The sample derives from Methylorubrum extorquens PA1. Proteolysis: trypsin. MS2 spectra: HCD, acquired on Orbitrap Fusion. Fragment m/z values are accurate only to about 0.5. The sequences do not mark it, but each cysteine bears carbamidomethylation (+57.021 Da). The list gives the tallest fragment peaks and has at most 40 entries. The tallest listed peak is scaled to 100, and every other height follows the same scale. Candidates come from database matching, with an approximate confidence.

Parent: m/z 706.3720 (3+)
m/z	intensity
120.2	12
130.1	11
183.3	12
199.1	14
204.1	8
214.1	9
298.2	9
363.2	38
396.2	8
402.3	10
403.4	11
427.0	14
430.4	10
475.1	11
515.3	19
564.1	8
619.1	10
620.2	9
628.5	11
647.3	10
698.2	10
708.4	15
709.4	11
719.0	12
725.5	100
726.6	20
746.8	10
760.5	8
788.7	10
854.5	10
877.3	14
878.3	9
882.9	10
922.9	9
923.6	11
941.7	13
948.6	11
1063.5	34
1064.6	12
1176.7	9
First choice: (-17.03)-QVGSGGHVTAADLSEPLLAVGR
Assignment confidence: 90%
Chemical formula: C91H149N27O31
Monoisotopic mass: 2116.0913 Da
Share of listed intensity explained: 59%
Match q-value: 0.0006
Residues whose order the peaks leave open: Q1-A10, A19-R22
Fragment matches: 363.2 y7++, 402.3 y4+, 475.1 b11++, 515.3 y5+, 628.5 y6+, 708.4 y7-NH3+, 725.5 y7+, 726.6 y7+ M+1, 854.5 y8+, 877.3 b10+, 878.3 b10+ M+1, 923.6 y9-H2O+, 941.7 y9+, 948.6 b11+, 1063.5 b12+, 1064.6 b12+ M+1, 1176.7 b13+